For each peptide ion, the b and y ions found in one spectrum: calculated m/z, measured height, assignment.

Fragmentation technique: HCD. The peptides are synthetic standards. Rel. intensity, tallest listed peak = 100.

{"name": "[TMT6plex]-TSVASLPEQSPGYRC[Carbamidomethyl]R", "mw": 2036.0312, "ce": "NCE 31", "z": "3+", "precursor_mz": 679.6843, "mz": [175.119, 246.129, 327.661, 331.218, 335.150, 404.698, 418.250, 448.214, 512.243, 517.318, 588.355, 625.291, 675.387, 681.833, 725.349, 760.867, 788.472, 808.388, 810.402, 851.952, 853.918, 895.420, 931.967, 1014.567, 1023.479, 1142.625, 1152.521, 1229.657, 1249.574], "intensity": [44, 2, 2, 15, 6, 32, 11, 11, 82, 15, 22, 48, 76, 11, 16, 27, 100, 22, 15, 10, 38, 11, 21, 41, 6, 6, 2, 10, 12], "assignment": ["y1", "y3++", "y4++", "b1", "y2", "y6++", "b2", "y7++", "y8++", "b3", "b4", "y10++", "b5", "y11++", "y12++", "y13++", "b6", "y6", "y14++", "b14++", "y15++", "y7", "b15++", "b8", "y8", "b9", "y9", "b10", "y10"]}

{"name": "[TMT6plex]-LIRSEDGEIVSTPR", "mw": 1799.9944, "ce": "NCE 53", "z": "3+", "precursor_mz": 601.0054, "mz": [175.119, 272.172, 306.723, 343.254, 350.239, 373.219, 414.761, 456.338, 460.251, 472.274, 500.785, 559.320, 565.306, 612.439, 621.848, 671.382, 672.404, 828.514, 858.468, 943.541, 973.495, 1000.562, 1129.605], "intensity": [78, 48, 16, 100, 3, 5, 9, 34, 18, 42, 13, 12, 36, 1, 1, 1, 6, 1, 5, 8, 5, 3, 6], "assignment": ["y1", "y2", "b3++", "b1", "b4++", "y3", "b5++", "b2", "y4", "b6++", "b7++", "y5", "b8++", "b3", "b9++", "b10++", "y6", "b5", "y8", "b6", "y9", "b7", "b8"]}

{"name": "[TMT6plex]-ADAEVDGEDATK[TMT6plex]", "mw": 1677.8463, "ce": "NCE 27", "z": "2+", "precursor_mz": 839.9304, "mz": [301.207, 376.276, 416.234, 477.323, 487.271, 548.361, 616.314, 663.387, 715.382, 792.430, 830.409, 849.452, 887.431, 964.478, 1016.473, 1063.547, 1131.500, 1192.589, 1202.537, 1263.627, 1303.585], "intensity": [23, 32, 91, 17, 16, 100, 33, 15, 19, 3, 67, 61, 3, 12, 6, 8, 20, 3, 3, 10, 2], "assignment": ["b1", "y1", "b2", "y2", "b3", "y3", "b4", "y4", "b5", "y5", "b6", "y6", "b7", "y7", "b8", "y8", "b9", "y9", "b10", "y10", "b11"]}

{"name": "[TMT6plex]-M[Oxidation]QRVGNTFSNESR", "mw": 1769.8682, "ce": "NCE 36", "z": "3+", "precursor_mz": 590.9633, "mz": [175.119, 262.151, 331.186, 377.206, 391.194, 466.253, 505.237, 516.777, 590.311, 592.269, 633.813, 690.848, 697.842, 739.337, 755.370, 798.885, 840.385, 954.428, 1011.449, 1110.517], "intensity": [28, 100, 3, 3, 3, 2, 6, 4, 4, 25, 7, 7, 18, 24, 13, 3, 11, 4, 11, 7], "assignment": ["y1", "y2", "b3++", "b1", "y3", "b6++", "y4", "b7++", "b8++", "y5", "y11++", "b10++", "y12++", "y6", "b11++", "b12++", "y7", "y8", "y9", "y10"]}

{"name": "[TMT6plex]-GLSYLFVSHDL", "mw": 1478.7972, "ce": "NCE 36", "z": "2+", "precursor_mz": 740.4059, "mz": [287.192, 384.188, 400.276, 471.220, 487.308, 570.288, 617.345, 650.371, 674.859, 717.357, 763.455, 910.524, 1009.592, 1096.624], "intensity": [4, 36, 9, 22, 15, 4, 3, 49, 25, 4, 100, 88, 38, 32], "assignment": ["b1", "y3", "b2", "y4", "b3", "y5", "b9++", "b4", "b10++", "y6", "b5", "b6", "b7", "b8"]}

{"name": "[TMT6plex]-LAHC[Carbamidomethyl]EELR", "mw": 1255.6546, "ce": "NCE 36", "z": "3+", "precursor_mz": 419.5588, "mz": [175.119, 276.179, 288.203, 343.254, 356.194, 414.291, 417.246, 420.715, 422.193, 485.237, 546.288, 551.350, 706.319, 843.378, 914.415], "intensity": [26, 7, 34, 55, 2, 100, 14, 1, 6, 4, 20, 15, 37, 4, 2], "assignment": ["y1", "b3++", "y2", "b1", "b4++", "b2", "y3", "b5++", "y6++", "b6++", "y4", "b3", "y5", "y6", "y7"]}

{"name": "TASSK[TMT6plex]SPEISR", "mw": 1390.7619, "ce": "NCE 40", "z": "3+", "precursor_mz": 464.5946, "mz": [173.092, 175.119, 260.124, 262.151, 301.169, 344.685, 375.235, 504.278, 523.314, 566.830, 601.330, 610.346, 645.864, 688.362], "intensity": [44, 29, 4, 7, 17, 1, 26, 14, 15, 27, 69, 100, 13, 23], "assignment": ["b2", "y1", "b3", "y2", "y5++", "y6++", "y3", "y4", "y7++", "y8++", "y5", "y9++", "y10++", "y6"]}